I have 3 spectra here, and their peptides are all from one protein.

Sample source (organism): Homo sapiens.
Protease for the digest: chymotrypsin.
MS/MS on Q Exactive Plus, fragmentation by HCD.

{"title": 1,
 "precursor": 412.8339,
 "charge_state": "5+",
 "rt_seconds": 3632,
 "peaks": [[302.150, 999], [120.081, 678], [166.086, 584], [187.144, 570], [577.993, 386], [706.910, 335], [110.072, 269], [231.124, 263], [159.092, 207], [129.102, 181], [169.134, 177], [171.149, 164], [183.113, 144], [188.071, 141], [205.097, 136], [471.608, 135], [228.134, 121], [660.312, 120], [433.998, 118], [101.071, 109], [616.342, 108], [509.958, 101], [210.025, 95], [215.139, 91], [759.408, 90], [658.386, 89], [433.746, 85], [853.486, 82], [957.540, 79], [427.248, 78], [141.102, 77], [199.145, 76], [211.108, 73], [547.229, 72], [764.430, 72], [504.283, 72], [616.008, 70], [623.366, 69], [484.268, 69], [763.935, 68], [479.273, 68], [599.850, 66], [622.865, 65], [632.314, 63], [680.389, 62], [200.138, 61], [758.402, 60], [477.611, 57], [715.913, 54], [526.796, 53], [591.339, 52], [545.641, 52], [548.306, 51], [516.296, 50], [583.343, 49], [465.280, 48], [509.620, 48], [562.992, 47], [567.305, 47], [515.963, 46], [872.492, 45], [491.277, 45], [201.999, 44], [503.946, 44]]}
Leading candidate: TINPAKRITADQALKHPW (secure)
Identified fragments:
- 101.071: immonium Q
- 110.072: immonium H
- 159.092: immonium W
- 187.144: a2
- 205.097: y1
- 215.139: b2
- 302.150: y2
- 545.641: y14(3+)
- 567.305: y4
- 577.993: y15(3+)
- 591.339: b11(2+)
- 616.008: y16(3+)
- 616.342: y16(3+) M+1
- 680.389: y5

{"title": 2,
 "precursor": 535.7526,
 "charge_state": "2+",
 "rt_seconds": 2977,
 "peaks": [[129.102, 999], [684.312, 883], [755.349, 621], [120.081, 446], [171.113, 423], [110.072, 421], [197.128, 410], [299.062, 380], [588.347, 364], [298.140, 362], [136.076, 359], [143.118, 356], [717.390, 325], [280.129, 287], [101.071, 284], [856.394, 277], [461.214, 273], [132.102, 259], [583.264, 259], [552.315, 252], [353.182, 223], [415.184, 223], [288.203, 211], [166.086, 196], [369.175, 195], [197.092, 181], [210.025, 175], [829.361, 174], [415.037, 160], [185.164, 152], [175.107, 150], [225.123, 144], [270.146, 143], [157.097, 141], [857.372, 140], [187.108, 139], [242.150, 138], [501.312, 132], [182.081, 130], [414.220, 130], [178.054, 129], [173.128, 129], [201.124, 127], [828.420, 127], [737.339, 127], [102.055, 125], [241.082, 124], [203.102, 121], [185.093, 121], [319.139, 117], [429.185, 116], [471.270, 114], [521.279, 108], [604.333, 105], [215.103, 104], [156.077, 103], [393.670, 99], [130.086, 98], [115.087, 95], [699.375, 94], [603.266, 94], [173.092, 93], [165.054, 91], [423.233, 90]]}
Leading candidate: [Acetyl]-ATTATC[Carbamidomethyl]TRF (secure)
Identified fragments:
- 120.081: immonium F
- 166.086: y1
- 187.108: a2
- 197.092: b2-18
- 215.103: b2
- 298.140: b3-18
- 369.175: b4-18
- 423.233: y3
- 583.264: y4
- 684.312: y5
- 737.339: y6-18
- 755.349: y6
- 856.394: y7

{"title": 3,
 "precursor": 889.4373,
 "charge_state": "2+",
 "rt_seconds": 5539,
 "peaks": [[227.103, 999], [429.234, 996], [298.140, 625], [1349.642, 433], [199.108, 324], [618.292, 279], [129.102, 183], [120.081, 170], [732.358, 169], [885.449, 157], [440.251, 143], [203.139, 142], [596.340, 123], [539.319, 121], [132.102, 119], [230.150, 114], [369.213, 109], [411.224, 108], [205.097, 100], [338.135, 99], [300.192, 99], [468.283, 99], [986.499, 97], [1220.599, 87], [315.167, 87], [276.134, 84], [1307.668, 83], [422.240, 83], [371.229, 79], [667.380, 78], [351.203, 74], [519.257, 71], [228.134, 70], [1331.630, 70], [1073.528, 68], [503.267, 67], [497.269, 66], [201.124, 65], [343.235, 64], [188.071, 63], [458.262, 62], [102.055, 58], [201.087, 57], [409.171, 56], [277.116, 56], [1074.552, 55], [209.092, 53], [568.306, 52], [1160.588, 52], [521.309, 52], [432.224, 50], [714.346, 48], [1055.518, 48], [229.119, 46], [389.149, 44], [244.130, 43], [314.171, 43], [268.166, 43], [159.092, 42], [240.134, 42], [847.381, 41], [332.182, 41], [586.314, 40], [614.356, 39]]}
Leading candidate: TKIC[Carbamidomethyl]DPGLTSFEPEAL (secure)
Identified fragments:
- 102.055: immonium E
- 120.081: immonium F
- 132.102: y1
- 203.139: y2
- 230.150: b2
- 268.166: internal PGL
- 298.140: internal PEA
- 314.171: y3-18
- 332.182: y3
- 343.235: b3
- 369.213: internal PGLT
- 389.149: internal IC[Carbamidomethyl]D
- 411.224: y4-18
- 429.234: y4
- 503.267: b4
- 618.292: b5
- 885.449: b8
- 986.499: b9
- 1055.518: b10-18
- 1073.528: b10
- 1160.588: y11
- 1220.599: b11
- 1331.630: b12-18
- 1349.642: b12

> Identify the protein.
Calcium/calmodulin-dependent protein kinase type II subunit gamma (CAMK2G, Q13555).

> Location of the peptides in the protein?
ATTATCTRF (2-10), TINPAKRITADQALKHPW (254-271), TKICDPGLTSFEPEAL (450-465).

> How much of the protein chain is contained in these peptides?
Residues covered: 43; residues in the protein: 558; coverage: 8%.